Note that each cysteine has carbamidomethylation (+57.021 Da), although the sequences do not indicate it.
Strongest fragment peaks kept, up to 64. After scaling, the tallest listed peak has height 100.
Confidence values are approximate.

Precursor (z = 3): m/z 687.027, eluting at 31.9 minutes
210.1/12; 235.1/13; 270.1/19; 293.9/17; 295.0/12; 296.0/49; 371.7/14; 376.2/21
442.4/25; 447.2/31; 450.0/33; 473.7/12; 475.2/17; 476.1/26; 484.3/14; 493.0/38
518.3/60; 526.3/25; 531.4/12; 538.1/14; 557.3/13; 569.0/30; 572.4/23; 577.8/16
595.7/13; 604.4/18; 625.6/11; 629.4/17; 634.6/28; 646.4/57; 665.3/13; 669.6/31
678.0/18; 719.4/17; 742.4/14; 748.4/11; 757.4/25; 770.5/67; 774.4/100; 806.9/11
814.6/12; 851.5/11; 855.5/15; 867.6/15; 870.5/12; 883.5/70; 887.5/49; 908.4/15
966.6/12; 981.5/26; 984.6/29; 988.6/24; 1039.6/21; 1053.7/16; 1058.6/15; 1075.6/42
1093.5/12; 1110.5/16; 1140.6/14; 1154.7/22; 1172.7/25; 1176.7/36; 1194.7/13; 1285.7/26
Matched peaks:
mz,ion
376.2,y_3
442.4,b_8^2+
447.2,y_4
493.0,b_9^2+
518.3,y_5
526.3,b_5
634.6,b_12-H2O^2+
646.4,y_6
742.4,a_7
757.4,y_7-NH3
770.5,b_7
774.4,y_7
806.9,b_15^2+
855.5,a_8
870.5,y_8-NH3
883.5,b_8
887.5,y_8
908.4,y_17^2+
984.6,b_9
988.6,y_9
1075.6,y_10
1154.7,b_11-H2O
1172.7,b_11
1176.7,y_11
1285.7,b_12
Best match: SRPNAPFITSTLQQAASNR
Probability correct: 0.99
Mods: none; Elemental formula: C87H143N29O29; Matched intensity: 56%; Backbone bonds with an ion: 12 of 18; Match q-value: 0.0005; Order not shown by the fragments: S1-R2, P3-A5, P6-F7, S17-R19

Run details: Sample conditions: run type: fraction series; organism: Candidatus Nanohaloarchaeum antarcticus with Halorubrum lacusprofundi (enrichment co-culture); material: cells (whole cell protein extract); extract: SDS-PAGE gel slice, in-gel trypsin digest; fraction: gel slice 175-315 kDa. Peptides were generated by digestion with trypsin. For these measurements the instrument was Orbitrap Fusion Lumos. Fragment masses are of low resolution, good to about 0.5 m/z.